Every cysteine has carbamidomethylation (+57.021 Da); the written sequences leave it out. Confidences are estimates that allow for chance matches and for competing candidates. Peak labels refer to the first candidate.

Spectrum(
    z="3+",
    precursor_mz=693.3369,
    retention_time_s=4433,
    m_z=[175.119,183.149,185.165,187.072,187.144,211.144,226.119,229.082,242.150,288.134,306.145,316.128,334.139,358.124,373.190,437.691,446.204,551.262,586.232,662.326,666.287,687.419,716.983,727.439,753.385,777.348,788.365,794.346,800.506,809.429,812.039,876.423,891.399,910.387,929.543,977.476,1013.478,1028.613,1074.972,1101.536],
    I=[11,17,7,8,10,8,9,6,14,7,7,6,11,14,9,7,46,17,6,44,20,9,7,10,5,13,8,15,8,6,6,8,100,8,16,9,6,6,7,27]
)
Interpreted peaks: 175.12: y(1) +R, 551.26: y(5), 666.29: y(6) +N[+0.9840], 794.35: y(7) +Q, 891.40: y(8) +P, 446.20: y(8) 2+, 1101.54: y(10) +PL, 242.15: b(2) +IQ, 373.19: b(3) +M, 977.48: b(9), 437.69: y(8)-NH3 2+, 788.37: y(15)-NH3 2+, 183.15: int(PL-CO), 187.07: int(GE), 211.14: int(PL), 226.12: int(PQ), 288.13: int(SFA-H2O), 306.15: int(SFA)
Rank 1: IQMLSFAGEPLPQN[+0.9840]SSMAR
P(correct): 0.90
Modified residues: deamidation on N14; Formula: C89H144N24O29S2; Calculated mass: 2076.9972 Da; Matched intensity: 61%; From protein: Amine oxidase [copper-containing] 3 (AOC3, Q16853); Order not shown by the fragments: I1-Q2, L4-E9, P10-L11, S15-A18

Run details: Taxon: Homo sapiens. The sample: material: lung tissue; clinical group: adjacent non-malignant lung tissue; method: nanoLC-MS/MS, Q Exactive Plus, data-dependent, label-free. The peptides result from digestion with trypsin. Fragmentation mode: HCD.